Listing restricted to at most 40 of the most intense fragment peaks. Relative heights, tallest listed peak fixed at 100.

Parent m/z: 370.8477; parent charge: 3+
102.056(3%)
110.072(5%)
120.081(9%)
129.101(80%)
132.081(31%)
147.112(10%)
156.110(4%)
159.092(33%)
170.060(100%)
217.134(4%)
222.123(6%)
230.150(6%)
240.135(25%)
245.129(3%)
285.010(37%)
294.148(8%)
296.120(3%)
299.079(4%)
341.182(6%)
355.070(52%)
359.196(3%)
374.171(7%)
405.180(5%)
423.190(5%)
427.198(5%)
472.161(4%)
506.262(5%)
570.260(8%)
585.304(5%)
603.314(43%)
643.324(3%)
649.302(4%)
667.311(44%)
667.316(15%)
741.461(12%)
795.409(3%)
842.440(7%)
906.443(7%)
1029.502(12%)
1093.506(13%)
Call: WEKPFEM(ox)K [99%]
PTMs: oxidation on M7 | Monoisotopic mass: 1109.5216 Da | Error: -0.3 ppm | Share of listed intensity explained: 44% | Cleavages seen: 6 of 7 | Observed mass: 1109.521 Da | Order taken from the database: W1-E2
Fragment ions: y1-18 = 129.101; y5 = 667.311; y5-64 = 603.314; imm W = 159.092; y1 = 147.112; imm F = 120.081; y2 = 294.148; y4 = 570.260; y7-18 = 906.443; PFE internal = 374.171; y2-64 = 230.150; y3-18 = 405.180; y4-64 = 506.262; b3-17 = 427.198; y3 = 423.190; y5-18 = 649.302; imm E = 102.056; y6 = 795.409

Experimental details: Protease: trypsin.